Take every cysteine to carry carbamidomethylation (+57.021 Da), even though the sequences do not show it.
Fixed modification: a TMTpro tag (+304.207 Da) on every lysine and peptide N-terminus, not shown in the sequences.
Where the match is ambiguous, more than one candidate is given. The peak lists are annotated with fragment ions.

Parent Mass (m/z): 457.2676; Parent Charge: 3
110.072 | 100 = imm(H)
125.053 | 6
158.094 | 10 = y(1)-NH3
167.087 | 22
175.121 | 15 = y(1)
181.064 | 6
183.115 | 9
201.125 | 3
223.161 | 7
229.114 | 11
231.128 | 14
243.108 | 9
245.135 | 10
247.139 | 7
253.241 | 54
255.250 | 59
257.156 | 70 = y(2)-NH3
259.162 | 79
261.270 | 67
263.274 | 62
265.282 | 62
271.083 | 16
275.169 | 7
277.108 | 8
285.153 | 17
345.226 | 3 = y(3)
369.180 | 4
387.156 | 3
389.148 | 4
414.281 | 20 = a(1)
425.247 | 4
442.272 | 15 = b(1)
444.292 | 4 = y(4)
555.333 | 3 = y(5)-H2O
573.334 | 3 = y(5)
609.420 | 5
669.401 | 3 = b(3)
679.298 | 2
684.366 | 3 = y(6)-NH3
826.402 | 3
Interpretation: HLNQEVAVR
P(correct): 99%
Formula: C53[13C]7H101N17[15N]2O17
Precursor mass error: +0.8 ppm
Share of listed intensity explained: 31%
Source protein: Cytochrome c oxidase assembly protein 18 (LOC100768660, G3IAM0)

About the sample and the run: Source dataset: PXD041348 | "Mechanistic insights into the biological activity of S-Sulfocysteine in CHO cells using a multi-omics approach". Species: Cricetulus griseus. The sample: run type: fraction series; strain: CHO-K1 GS; material: cells; extract: tryptic peptides, high pH reversed-phase fraction; fraction: fraction 2. Digest: trypsin. These spectra were measured on timsTOF Pro.